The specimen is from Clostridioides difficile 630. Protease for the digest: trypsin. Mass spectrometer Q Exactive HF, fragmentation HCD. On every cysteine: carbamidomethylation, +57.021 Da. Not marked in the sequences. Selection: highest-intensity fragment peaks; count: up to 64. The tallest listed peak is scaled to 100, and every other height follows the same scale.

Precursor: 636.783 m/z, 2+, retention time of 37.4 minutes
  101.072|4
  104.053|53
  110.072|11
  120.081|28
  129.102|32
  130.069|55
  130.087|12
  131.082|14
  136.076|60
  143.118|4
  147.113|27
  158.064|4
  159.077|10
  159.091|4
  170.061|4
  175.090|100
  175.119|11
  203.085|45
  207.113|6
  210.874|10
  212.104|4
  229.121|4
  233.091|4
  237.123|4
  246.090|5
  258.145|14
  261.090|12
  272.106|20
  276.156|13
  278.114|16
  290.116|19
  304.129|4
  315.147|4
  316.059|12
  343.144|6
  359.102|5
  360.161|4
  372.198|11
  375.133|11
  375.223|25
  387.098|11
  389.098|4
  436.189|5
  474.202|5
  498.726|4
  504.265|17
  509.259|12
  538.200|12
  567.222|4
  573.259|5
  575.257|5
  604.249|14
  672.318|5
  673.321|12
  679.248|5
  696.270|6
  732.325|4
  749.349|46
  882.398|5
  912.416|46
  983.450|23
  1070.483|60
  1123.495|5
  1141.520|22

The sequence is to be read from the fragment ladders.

For the precursor at m/z 636.783 in charge state 2+, the neutral mass is 1271.551 Da.

y ions in order from the C-terminus, measured from water plus a proton (19.018):
y1 147.113: +128.095 = K
y2 276.156: +129.043 = E
y3 375.223: +99.067 = V
y4 504.265: +129.042 = E
y6 749.349: +245.084 = possibly M + N (order not shown)
y7 912.416: +163.067 = Y
y8 983.450: +71.034 = A
y9 1070.483: +87.033 = S
y10 1141.520: +71.037 = A
The last y ion falls 131.04 short of MH+, which corresponds to M

b series, N-terminal end first, starting from the mass of a proton (1.007):
b2 203.085: +202.078 = possibly A + M, or D + S, or T + T (order not shown)
b3 290.116: +87.031 = S

Partial sequence: MASAY{245.084}EVEK.

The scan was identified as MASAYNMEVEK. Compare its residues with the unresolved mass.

- NM: calculated 245.083, observed 245.084
Calculated mass 1271.553 Da; observed 1271.551 Da.

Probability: 0.99
Annotated peaks: 104.05 (immonium M), 129.10 (y1-H2O), 130.09 (y1-NH3), 131.08 (int. AS-CO), 136.08 (immonium Y), 147.11 (y1), 159.08 (int. AS), 175.09 (a2), 203.09 (b2), 246.09 (int. NM), 258.15 (y2-H2O), 261.09 (int. ME), 272.11 (b3-H2O), 276.16 (y2), 278.11 (int. YN), 290.12 (b3), 343.14 (b4-H2O), 360.16 (int. MEV), 375.13 (int. NME), 375.22 (y3), 474.20 (int. NMEV), 504.27 (y4), 538.20 (int. YNME), 732.33 (y6-NH3), 749.35 (y6), 912.42 (y7), 983.45 (y8), 1070.48 (y9), 1141.52 (y10)